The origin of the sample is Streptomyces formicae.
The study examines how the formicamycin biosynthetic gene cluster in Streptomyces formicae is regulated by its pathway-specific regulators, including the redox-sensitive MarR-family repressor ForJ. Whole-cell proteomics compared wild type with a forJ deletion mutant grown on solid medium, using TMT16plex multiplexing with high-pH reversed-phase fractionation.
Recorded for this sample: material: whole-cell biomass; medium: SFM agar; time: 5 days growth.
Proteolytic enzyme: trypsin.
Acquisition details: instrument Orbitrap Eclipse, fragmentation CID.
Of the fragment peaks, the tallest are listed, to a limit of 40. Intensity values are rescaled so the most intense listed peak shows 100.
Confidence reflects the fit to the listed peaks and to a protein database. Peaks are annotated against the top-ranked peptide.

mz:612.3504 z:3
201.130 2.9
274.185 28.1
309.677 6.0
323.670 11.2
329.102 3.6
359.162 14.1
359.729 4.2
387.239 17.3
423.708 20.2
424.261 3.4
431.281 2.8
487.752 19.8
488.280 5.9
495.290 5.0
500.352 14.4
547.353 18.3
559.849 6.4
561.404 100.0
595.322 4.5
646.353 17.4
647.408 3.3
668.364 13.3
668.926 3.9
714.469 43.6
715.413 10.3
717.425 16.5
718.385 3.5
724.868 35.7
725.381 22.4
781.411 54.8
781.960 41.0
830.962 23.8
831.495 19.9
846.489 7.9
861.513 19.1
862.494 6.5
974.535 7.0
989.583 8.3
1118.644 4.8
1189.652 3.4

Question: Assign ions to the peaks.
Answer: 274.185 (y2 +VR); 500.352 (y4 +IL); 714.469 (y6 +VD); 861.513 (y7 +F); 989.583 (y8 +Q); 495.290 (y8^2+); 1118.644 (y9 +E); 1189.652 (y10 +A); 595.322 (y10^2+); 717.425 (b4); 846.489 (b5 +E); 974.535 (b6 +Q)

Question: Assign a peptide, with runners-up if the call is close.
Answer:
1) (+304.21)-QNVAEQFVDILVR: firm

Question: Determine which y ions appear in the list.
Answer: y2, y4, y6, y7, y8, y9 and y10.

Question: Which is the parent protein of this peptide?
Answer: Pyruvate oxidase [ubiquinone, cytochrome] (KY5_6387, A0A291QIY2), residues 4 to 16.

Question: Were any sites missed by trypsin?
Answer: No missed cleavages.